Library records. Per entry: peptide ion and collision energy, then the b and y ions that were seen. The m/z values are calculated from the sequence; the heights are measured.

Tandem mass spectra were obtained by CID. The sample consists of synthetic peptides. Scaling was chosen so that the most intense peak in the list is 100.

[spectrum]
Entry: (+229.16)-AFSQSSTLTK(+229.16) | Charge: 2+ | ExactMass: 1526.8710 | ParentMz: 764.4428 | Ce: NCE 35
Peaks
301.2073   48% [b1]
376.2757   61% [y1]
433.2632   4% [y6²⁺]
448.2757   57% [b2]
477.3234   84% [y2]
535.3077   36% [b3]
590.4075   41% [y3]
663.3663   57% [b4]
691.4551   43% [y4]
750.3984   39% [b5]
778.4872   45% [y5]
837.4304   29% [b6]
865.5192   100% [y6]
938.4781   36% [b7]
993.5778   41% [y7]
1051.5621   43% [b8]
1080.6099   93% [y8]
1152.6099   38% [b9]
1227.6782   79% [y9]

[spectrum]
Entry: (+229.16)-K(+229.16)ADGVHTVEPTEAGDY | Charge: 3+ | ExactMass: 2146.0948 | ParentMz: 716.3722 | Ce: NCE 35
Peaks
297.1081   2% [y2]
387.2497   17% [b3²⁺]
425.1667   4% [y4]
533.8241   8% [b6²⁺]
554.2093   4% [y5]
584.3480   8% [b7²⁺]
633.8821   15% [b8²⁺]
658.4652   4% [b2]
698.4034   100% [b9²⁺]
746.9298   2% [b10²⁺]
752.3098   21% [y7]
773.4922   4% [b3]
797.4537   10% [b11²⁺]
861.9750   33% [b12²⁺]
881.3523   6% [y8]
897.4935   13% [b13²⁺]
926.0043   10% [b14²⁺]
983.5178   12% [b15²⁺]

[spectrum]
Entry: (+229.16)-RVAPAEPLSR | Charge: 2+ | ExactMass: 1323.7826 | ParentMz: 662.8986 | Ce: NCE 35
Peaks
262.1510   2% [y2]
301.1689   3% [y5²⁺]
386.2713   15% [b1]
427.2583   7% [b6²⁺]
472.2878   100% [y4]
475.7847   8% [b7²⁺]
485.3397   7% [b2]
532.3267   10% [b8²⁺]
556.3768   7% [b3]
575.8427   13% [b9²⁺]
601.3304   5% [y5]
653.4296   64% [b4]
672.3675   2% [y6]
724.4667   8% [b5]
769.4203   10% [y7]
840.4574   13% [y8]
853.5093   95% [b6]
939.5258   30% [y9]
1063.6461   7% [b8]
1150.6782   18% [b9]

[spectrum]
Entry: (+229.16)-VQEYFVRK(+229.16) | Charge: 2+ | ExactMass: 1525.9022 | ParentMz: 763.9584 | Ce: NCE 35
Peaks
329.2386   37% [b1]
376.2757   100% [y1]
457.2972   27% [b2]
471.2921   31% [y5²⁺]
532.3768   15% [y2]
535.8134   21% [y6²⁺]
576.3242   13% [b7²⁺]
586.3398   88% [b3]
599.8427   31% [y7²⁺]
631.4453   12% [y3]
749.4031   46% [b4]
778.5137   21% [y4]
896.4716   29% [b5]
941.5770   79% [y5]
995.5400   31% [b6]
1070.6196   35% [y6]
1151.6411   60% [b7]
1198.6782   87% [y7]

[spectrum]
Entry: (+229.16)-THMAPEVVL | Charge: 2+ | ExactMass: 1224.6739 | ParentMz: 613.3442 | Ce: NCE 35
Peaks
231.1703   1% [y2]
335.6808   1% [b4²⁺]
448.7285   21% [b6²⁺]
468.2768   2% [b2]
498.2627   100% [b7²⁺]
547.7969   83% [b8²⁺]
556.3341   11% [y5]
599.3173   4% [b3]
627.3712   1% [y6]
670.3544   30% [b4]
896.4498   2% [b6]
995.5182   5% [b7]

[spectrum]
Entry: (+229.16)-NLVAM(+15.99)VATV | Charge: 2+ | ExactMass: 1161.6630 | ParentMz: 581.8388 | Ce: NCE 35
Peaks
219.1339   38% [y2]
290.1711   10% [y3]
344.2131   5% [b1]
389.2395   14% [y4]
457.2972   14% [b2]
536.2748   19% [y5]
556.3656   29% [b3]
607.3120   19% [y6]
627.4027   14% [b4]
774.4381   38% [b5]
819.4645   10% [y8]
873.5065   38% [b6]
944.5436   100% [b7]

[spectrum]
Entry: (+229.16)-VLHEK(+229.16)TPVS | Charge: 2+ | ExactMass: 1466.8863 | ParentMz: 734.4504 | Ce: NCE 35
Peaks
302.1711   3% [y3]
329.2386   23% [b1]
403.2187   1% [y4]
442.3227   23% [b2]
513.7927   4% [y7²⁺]
533.3447   25% [b5²⁺]
570.3347   18% [y8²⁺]
579.3816   12% [b3]
583.8685   66% [b6²⁺]
632.3949   6% [b7²⁺]
681.9291   100% [b8²⁺]
708.4242   20% [b4]
760.4766   18% [y5]
889.5192   17% [y6]
1026.5781   31% [y7]
1065.6821   3% [b5]
1139.6622   26% [y8]
1166.7297   5% [b6]

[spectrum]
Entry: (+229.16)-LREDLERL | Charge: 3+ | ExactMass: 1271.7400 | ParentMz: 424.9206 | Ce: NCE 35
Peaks
250.1813   1% [b2²⁺]
288.2030   2% [y2]
343.2543   2% [b1]
372.2161   22% [b4²⁺]
387.7032   100% [y6²⁺]
417.2456   3% [y3]
493.2794   9% [b6²⁺]
530.3297   7% [y4]

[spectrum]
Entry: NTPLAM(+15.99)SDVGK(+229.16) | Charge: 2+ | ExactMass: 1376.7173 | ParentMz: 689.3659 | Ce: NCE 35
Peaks
376.2757   3% [y1]
433.2972   9% [y2]
497.2718   1% [b5]
532.3656   4% [y3]
533.2942   1% [y8²⁺]
581.8206   100% [y9²⁺]
632.3444   3% [y10²⁺]
644.3073   3% [b6]
647.3926   4% [y4]
734.4246   6% [y5]
846.3662   1% [b8]
881.4600   6% [y6]
945.4346   3% [b9]
952.4971   5% [y7]
1162.6339   3% [y9]

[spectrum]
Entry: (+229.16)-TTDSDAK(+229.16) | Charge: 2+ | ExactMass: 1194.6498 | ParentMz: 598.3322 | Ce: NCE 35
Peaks
331.2179   7% [b1]
376.2757   8% [y1]
432.2656   4% [b2]
433.2269   1% [y6²⁺]
447.3128   100% [y2]
547.2925   69% [b3]
562.3398   7% [y3]
634.3245   4% [b4]
649.3718   53% [y4]
749.3515   87% [b5]
764.3987   7% [y5]
820.3886   5% [b6]
865.4465   13% [y6]